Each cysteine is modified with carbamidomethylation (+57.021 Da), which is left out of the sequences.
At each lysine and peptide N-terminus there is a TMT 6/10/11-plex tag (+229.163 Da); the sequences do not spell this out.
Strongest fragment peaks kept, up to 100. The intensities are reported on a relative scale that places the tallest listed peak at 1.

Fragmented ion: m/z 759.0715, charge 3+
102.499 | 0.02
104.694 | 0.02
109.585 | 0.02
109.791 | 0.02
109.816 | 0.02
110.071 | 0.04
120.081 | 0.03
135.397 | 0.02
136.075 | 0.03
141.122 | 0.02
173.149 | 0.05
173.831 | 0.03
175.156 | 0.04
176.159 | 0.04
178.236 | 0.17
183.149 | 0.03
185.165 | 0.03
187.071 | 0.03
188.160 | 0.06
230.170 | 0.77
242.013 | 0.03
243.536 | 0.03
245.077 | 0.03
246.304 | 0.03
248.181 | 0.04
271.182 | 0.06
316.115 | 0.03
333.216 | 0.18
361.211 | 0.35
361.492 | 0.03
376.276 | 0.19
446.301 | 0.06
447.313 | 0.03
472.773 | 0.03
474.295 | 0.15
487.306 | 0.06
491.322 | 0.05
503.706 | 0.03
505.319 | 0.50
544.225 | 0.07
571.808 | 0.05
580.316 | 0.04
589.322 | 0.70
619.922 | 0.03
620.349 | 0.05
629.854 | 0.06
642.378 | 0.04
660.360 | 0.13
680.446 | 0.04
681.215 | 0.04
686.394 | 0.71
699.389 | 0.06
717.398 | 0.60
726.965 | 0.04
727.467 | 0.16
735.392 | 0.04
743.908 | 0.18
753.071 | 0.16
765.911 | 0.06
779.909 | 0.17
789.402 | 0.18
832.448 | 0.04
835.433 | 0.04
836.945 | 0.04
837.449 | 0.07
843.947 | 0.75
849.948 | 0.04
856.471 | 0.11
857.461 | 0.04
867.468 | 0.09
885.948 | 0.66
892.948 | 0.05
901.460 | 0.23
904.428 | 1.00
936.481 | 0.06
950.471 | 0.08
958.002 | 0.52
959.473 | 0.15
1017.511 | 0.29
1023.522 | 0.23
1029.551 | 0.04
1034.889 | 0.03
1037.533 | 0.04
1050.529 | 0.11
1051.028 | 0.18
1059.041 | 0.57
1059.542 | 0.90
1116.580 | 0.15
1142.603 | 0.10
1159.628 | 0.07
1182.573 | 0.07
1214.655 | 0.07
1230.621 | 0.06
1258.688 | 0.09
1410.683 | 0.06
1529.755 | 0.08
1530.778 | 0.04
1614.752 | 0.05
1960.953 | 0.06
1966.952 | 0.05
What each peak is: 187.071 -> internal DA; 230.170 -> cleaved tag; 245.077 -> internal ED; 316.115 -> internal DAE; 333.216 -> a1; 361.211 -> b1; 376.276 -> y1; 446.301 -> a2; 472.773 -> y6²⁺; 474.295 -> b2; 487.306 -> y2-H2O; 505.319 -> y2; 571.808 -> y8-NH3²⁺; 580.316 -> y8²⁺; 589.322 -> b3; 620.349 -> y3; 629.854 -> y9²⁺; 660.360 -> b4; 686.394 -> y10²⁺; 699.389 -> y4-H2O; 717.398 -> y4; 735.392 -> y11-NH3²⁺; 743.908 -> y11²⁺; 753.071 -> precursor-H2O³⁺; 779.909 -> b12²⁺; 789.402 -> b5; 835.433 -> y13-NH3²⁺; 843.947 -> y13²⁺; 856.471 -> y5-NH3; 885.948 -> b14²⁺; 892.948 -> y14-NH3²⁺; 901.460 -> y14²⁺; 904.428 -> b6; 950.471 -> b15²⁺; 958.002 -> y15²⁺; 1017.511 -> b7; 1116.580 -> b8; 1142.603 -> y8-NH3; 1159.628 -> y8; 1230.621 -> b9; 1258.688 -> y9
Best candidate: MLDAEDIVNTARPDEK [99%]
PTMs: only the fixed ones
Chemical formula: C91[13C]8H165N23[15N]2O33S
Monoisotopic mass: 2274.1931 Da
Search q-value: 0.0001
Protein match: Actinin alpha 4 (ACTN4, A0ABI8AA22)
Position in protein: 353-368
Precursor neutral mass: 2274.193 Da
Order not shown by the fragments: A11-R12

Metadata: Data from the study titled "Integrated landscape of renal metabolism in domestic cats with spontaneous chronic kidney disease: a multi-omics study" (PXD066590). The sample was prepared from Felis catus. Recorded for this sample: material: kidney medulla. Protease used: trypsin. Spectrometer: Orbitrap Fusion Lumos.